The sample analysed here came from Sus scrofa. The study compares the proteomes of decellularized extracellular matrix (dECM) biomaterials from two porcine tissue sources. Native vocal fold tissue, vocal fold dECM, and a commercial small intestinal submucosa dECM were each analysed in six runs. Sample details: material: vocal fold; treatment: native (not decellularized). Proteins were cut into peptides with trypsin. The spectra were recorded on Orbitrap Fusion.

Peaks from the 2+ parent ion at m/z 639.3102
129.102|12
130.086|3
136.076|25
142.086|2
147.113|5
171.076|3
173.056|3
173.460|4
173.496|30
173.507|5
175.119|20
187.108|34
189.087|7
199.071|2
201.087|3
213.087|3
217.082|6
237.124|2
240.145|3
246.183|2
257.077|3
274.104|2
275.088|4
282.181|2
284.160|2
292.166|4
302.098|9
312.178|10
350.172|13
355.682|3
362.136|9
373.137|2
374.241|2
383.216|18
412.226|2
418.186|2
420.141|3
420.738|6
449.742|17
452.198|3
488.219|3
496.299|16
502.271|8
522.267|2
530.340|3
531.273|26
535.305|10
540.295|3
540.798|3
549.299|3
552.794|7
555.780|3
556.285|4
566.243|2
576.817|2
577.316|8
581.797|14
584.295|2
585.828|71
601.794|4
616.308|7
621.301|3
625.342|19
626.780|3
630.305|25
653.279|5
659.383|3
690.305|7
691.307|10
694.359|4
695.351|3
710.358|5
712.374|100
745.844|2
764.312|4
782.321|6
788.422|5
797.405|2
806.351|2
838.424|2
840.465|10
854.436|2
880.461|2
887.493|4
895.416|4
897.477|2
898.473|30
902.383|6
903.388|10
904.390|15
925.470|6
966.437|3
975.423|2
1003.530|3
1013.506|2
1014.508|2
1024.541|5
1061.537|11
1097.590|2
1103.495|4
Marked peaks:
- y1 +R, 175.119
- y2 +H, 312.178
- y3 +A, 383.216
- y4 +I, 496.299
- y5 +E, 625.342
- y6 +S, 712.374
- y7 +K[+58.0055], 898.473
- y7^2, 449.742
- y8 +Y, 1061.537
- y8^2, 531.273
- y9^2 +T, 581.797
- b2 +DT, 217.082
- b4 +YK[+58.0055], 566.243
- b5 +S, 653.279
- b6 +E, 782.321
- b8 +IA, 966.437
- b9 +H, 1103.495
- y6-H2O, 694.359
- y6-NH3, 695.351
- y7-H2O, 880.461
- y8-H2O^2, 522.267
- b2-H2O, 199.071
- b3-H2O, 362.136
- b6-H2O, 764.312
- a2, 189.087
- precursor-H2O^2, 630.305
- int YK[+58.0055], 350.172
- Imm-Y, 136.076
Match: DTYK[+58.0055]SEIAHR - favoured, 75%
Observed mass: 1276.606 Da